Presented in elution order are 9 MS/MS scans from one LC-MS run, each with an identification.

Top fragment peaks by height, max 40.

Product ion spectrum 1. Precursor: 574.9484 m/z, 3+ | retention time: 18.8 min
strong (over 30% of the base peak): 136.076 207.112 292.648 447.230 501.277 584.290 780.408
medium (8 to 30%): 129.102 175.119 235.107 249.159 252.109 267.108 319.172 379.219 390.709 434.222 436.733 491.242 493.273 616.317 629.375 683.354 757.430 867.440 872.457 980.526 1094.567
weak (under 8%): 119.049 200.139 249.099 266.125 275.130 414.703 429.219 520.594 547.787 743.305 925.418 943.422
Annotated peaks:
175.12: y1 +R
319.17: y3 +SG
447.23: y4 +Q
584.29: y5 +H
292.65: y5++
683.35: y6 +V
780.41: y7 +P
390.71: y7++
867.44: y8 +S
434.22: y8++
980.53: y9 +L
1094.57: y10 +N
547.79: y10++
616.32: y11++ +H
520.59: y14+++ +AQE
235.11: b2 +YA
743.31: b6
943.42: b8 +LS
429.22: y4-H2O
925.42: b8-H2O
207.11: a2
249.10: EH-H2O internal
252.11: HN internal
266.13: HQ internal
267.11: EH internal
136.08: imm(Y)
Leading candidate: YAQEHNLSPVHQSGR
Match confidence: near certain
Alternative assignments: n/a
Bond coverage: 12 of 14
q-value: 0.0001
Taxon: Escherichia coli
Measured neutral mass: 1721.823 Da

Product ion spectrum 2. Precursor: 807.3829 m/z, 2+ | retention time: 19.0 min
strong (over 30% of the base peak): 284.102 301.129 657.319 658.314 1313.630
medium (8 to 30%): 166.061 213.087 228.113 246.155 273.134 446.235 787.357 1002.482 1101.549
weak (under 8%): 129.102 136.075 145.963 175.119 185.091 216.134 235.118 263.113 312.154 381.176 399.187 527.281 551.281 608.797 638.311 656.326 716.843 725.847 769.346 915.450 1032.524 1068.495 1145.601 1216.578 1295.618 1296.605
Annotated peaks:
175.12: y1 +R
246.16: y2 +A
446.24: y4 +AE
658.31: y6 +PD
787.36: y7 +E
915.45: y8 +K
1002.48: y9 +S
1101.55: y10 +V
551.28: y10++
1216.58: y11 +D
608.80: y11++
1313.63: y12 +P
657.32: y12++
725.85: y13++ +H
301.13: b2 +YH
769.35: y7-H2O
1295.62: y12-H2O
1296.61: y12-NH3
716.84: y13-H2O++
273.13: a2
185.09: PD-CO internal
213.09: PD internal
216.13: SK internal
235.12: HP internal
312.15: PDV internal
399.19: PDVS internal
527.28: PDVSK internal
656.33: PDVSKE internal
136.08: imm(Y)
Leading candidate: YHPDVSKEPDAEAR
Match confidence: near certain
Alternative assignments: n/a
Bond coverage: 11 of 13
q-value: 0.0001
Taxon: Escherichia coli
Measured neutral mass: 1612.751 Da

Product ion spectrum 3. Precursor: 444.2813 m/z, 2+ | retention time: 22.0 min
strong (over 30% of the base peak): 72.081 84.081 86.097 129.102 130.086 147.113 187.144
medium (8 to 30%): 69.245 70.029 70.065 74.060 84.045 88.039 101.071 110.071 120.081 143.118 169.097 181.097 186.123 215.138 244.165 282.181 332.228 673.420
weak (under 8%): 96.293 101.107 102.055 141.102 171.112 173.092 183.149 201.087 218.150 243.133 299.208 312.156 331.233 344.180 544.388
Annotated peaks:
147.11: y1 +K
218.15: y2 +A
331.23: y3 +L
129.10: y1-H2O
130.09: y1-NH3
101.11: a1
72.08: imm(V)
74.06: imm(T)
84.08: imm(K-NH3)
86.10: imm(L/I)
88.04: imm(D)
Leading candidate: KVDTILAK
Match confidence: very likely
Alternative assignments: n/a
Bond coverage: 3 of 7
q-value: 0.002
Taxon: Escherichia coli
Measured neutral mass: 886.548 Da

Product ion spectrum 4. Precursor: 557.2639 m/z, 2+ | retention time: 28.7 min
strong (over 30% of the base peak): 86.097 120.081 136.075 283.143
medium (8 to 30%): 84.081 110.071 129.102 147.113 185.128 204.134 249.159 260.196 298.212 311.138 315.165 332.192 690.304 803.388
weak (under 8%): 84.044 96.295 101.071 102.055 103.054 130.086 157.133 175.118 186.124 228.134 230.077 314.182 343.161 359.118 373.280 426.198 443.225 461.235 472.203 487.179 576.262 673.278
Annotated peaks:
147.11: y1 +K
204.13: y2 +G
332.19: y3 +Q
461.24: y4 +E
576.26: y5 +D
690.30: y6 +N
803.39: y7 +I
311.14: b2 +FY
129.10: y1-H2O
130.09: y1-NH3
186.12: y2-H2O
314.18: y3-H2O
315.17: y3-NH3
443.23: y4-H2O
673.28: y6-NH3
283.14: a2
228.13: IN internal
230.08: ND internal
343.16: IND internal
359.12: NDE internal
472.20: INDE internal
487.18: NDEQ internal
84.04: imm(E-H2O)
84.08: imm(K-NH3)
86.10: imm(L/I)
101.07: imm(Q)
102.06: imm(E)
120.08: imm(F)
136.08: imm(Y)
Leading candidate: FYINDEQGK
Match confidence: near certain
Alternative assignments: n/a
Bond coverage: 7 of 8
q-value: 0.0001
Taxon: Escherichia coli
Measured neutral mass: 1112.513 Da

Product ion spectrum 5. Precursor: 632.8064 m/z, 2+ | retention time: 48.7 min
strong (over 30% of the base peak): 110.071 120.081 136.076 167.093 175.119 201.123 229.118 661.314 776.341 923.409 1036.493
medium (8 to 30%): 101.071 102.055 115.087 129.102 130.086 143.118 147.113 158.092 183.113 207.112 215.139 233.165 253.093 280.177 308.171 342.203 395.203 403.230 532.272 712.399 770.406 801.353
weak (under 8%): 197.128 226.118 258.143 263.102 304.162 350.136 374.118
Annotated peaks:
175.12: y1 +R
304.16: y2 +E
403.23: y3 +V
532.27: y4 +E
661.31: y5 +E
776.34: y6 +D
923.41: y7 +F
1036.49: y8 +L
229.12: b2 +VE
342.20: b3 +L
158.09: y1-NH3
201.12: a2
263.10: FD internal
374.12: DEE internal
102.06: imm(E)
120.08: imm(F)
Leading candidate: VELFDEEVER
Match confidence: near certain
Alternative assignments: n/a
Bond coverage: 8 of 9
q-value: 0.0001
Taxon: Escherichia coli
Measured neutral mass: 1263.598 Da

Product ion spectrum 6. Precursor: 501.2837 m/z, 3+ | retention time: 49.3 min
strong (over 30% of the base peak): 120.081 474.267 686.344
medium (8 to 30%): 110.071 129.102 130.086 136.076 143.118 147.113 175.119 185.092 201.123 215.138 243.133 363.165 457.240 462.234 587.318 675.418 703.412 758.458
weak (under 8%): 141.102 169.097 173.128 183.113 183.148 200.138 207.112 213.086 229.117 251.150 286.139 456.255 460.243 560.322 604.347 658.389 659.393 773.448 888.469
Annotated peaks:
175.12: y1 +R
474.27: y4 +PTT
686.34: y6 +PD
604.35: b5
703.41: b6 +V
456.26: y4-H2O
457.24: y4-NH3
587.32: b5-NH3
675.42: a6
185.09: PD-CO internal
213.09: PD internal
215.14: IT internal
363.17: TFN internal
462.23: TFNV internal
120.08: imm(F)
Leading candidate: KITFNVIPDPTTR
Match confidence: very likely
Alternative assignments: n/a
Bond coverage: 5 of 12
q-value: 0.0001
Taxon: Escherichia coli
Measured neutral mass: 1500.829 Da

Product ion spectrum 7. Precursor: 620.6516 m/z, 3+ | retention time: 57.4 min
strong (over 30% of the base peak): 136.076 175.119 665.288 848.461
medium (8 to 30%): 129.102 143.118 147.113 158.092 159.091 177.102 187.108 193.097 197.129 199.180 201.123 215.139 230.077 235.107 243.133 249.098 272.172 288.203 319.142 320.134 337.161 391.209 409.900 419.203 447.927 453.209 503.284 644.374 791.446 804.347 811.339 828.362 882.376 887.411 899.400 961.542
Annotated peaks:
175.12: y1 +R
288.20: y2 +L
644.37: y5 +NIE
791.45: y6 +F
848.46: y7 +G
961.54: y8 +I
337.16: b3 +QHA
828.36: b7
899.40: b8 +A
158.09: y1-NH3
249.10: b2-NH3
320.13: b3-NH3
419.20: b4-NH3
811.34: b7-NH3
882.38: b8-NH3
215.14: IE-CO internal
230.08: DN internal
243.13: IE internal
319.14: GFN internal
136.08: imm(Y)
Leading candidate: QHAVYDNAIGFNIELR
Match confidence: near certain
Alternative assignments: n/a
Bond coverage: 8 of 15
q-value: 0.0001
Taxon: Escherichia coli
Measured neutral mass: 1858.933 Da

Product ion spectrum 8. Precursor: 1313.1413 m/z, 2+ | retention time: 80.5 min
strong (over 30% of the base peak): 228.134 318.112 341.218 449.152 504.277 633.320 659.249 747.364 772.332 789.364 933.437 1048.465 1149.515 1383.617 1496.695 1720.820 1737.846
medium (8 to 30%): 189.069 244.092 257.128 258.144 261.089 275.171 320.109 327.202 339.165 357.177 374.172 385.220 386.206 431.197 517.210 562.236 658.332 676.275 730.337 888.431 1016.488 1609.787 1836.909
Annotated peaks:
275.17: y2 +QK
504.28: y4 +TQ
633.32: y5 +E
747.36: y6 +N
933.44: y7 +W
1048.47: y8 +D
1149.52: y9 +T
1383.62: y11 +AY
1496.70: y12 +I
1609.79: y13 +L
1737.85: y14 +Q
1836.91: y15 +V
189.07: b2 +MG
320.11: b3 +M
449.15: b4 +E
562.24: b5 +L
676.28: b6 +N
789.36: b7 +L
888.43: b8 +V
1016.49: b9 +Q
258.14: y2-NH3
385.22: y3-H2O
386.21: y3-NH3
730.34: y6-NH3
1720.82: y14-NH3
659.25: b6-NH3
772.33: b7-NH3
228.13: LN internal
244.09: NE internal
261.09: ME internal
318.11: GME internal
327.20: NLV internal
339.17: ELN-H2O internal
341.22: LNL internal
357.18: ELN internal
374.17: MEL internal
431.20: GMEL internal
Leading candidate: MGMELNLVQLIAYTDWNETQQK
Match confidence: near certain
Alternative assignments: n/a
Bond coverage: 17 of 21
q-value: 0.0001
Taxon: Escherichia coli
Measured neutral mass: 2624.268 Da

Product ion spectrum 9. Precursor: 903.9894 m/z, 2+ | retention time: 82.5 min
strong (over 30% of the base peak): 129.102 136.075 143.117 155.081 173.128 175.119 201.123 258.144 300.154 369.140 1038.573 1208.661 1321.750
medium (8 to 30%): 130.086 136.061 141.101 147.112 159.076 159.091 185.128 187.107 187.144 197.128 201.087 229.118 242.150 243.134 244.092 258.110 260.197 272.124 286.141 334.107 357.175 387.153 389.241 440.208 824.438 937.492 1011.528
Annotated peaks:
175.12: y1 +R
824.44: y6
1038.57: y8 +TL
1208.66: y10 +GL
1321.75: y11 +L
201.09: b2 +EA
272.12: b3 +A
387.15: b4 +D
369.14: b4-H2O
258.11: AAD internal
286.14: ADV internal
357.18: AADV internal
136.08: imm(Y)
Leading candidate: EAADVLGLTLYELMLR
Match confidence: near certain
Alternative assignments: n/a
Bond coverage: 8 of 15
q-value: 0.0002
Taxon: Escherichia coli
Measured neutral mass: 1805.964 Da

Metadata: Sample: Escherichia coli. Digestion: trypsin. The fragmentation method was HCD, and the measurements were made on Q Exactive.